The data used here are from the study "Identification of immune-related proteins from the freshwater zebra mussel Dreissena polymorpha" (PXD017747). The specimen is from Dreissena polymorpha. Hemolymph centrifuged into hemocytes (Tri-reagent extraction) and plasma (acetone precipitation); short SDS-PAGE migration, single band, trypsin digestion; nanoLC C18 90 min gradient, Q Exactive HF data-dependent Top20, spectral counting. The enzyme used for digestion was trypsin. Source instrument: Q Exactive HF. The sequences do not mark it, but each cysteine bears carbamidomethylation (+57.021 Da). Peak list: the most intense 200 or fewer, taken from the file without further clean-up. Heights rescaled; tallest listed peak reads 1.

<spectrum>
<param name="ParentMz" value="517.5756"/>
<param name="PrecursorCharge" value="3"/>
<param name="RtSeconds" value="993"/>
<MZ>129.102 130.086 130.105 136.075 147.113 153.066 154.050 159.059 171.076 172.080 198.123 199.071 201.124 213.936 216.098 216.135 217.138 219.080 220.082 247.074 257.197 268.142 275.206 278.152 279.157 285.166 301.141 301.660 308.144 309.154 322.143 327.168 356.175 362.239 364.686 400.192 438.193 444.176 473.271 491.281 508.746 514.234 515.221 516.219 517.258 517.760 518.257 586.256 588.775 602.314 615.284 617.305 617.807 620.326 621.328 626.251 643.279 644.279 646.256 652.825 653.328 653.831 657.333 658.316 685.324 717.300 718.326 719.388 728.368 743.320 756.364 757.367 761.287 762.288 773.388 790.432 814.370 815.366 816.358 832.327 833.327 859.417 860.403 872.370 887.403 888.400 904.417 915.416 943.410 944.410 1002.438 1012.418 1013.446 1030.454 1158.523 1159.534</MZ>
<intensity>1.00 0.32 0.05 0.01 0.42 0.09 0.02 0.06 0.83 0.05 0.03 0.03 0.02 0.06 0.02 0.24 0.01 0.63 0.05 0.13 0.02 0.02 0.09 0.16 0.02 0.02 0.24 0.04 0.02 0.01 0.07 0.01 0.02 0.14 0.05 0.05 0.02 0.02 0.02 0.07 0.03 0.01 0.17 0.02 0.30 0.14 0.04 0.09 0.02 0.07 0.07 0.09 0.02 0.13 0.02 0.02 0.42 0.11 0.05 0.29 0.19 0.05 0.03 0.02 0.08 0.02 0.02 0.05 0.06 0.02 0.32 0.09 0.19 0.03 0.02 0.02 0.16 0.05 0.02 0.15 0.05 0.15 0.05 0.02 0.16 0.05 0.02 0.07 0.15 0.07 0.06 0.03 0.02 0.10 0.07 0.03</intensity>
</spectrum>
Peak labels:
m/z 147.113: y1+
m/z 275.206: y2+
m/z 362.239: y3+
m/z 491.281: y4+
m/z 620.326: y5+
m/z 719.388: y6+
m/z 790.432: y7+
m/z 617.305: y11++
m/z 652.825: y12++
m/z 247.074: b2+
m/z 646.256: b6+
m/z 761.287: b7+
m/z 832.327: b8+
m/z 129.102: y1-H2O+
m/z 130.086: y1-NH3+
m/z 257.197: y2-H2O+
m/z 473.271: y4-H2O+
m/z 602.314: y5-H2O+
m/z 301.660: y5-H2O++
m/z 219.080: a2+
m/z 285.166: internal AGR
m/z 400.192: internal AGRD
m/z 130.105: y1-H2O+ isotope
m/z 220.082: a2+ isotope
m/z 617.807: y11++ isotope
m/z 621.328: y5+ isotope
m/z 653.328: y12++ isotope
m/z 653.831: y12++ 2nd isotope
m/z 762.288: b7+ isotope
m/z 833.327: b8+ isotope
Ranking:
  DMAGRDDAVEESKK [almost certain]
Mods: none
Precursor error: +0.5 ppm
Intensity explained: 45%
Protein: Myosin motor domain-containing protein (DPMN_026642, A0A9D4RDQ0)
Location: 1472-1485
Observed mass: 1549.705 Da
Residues the ladder does not order: D1-M2, G4-D6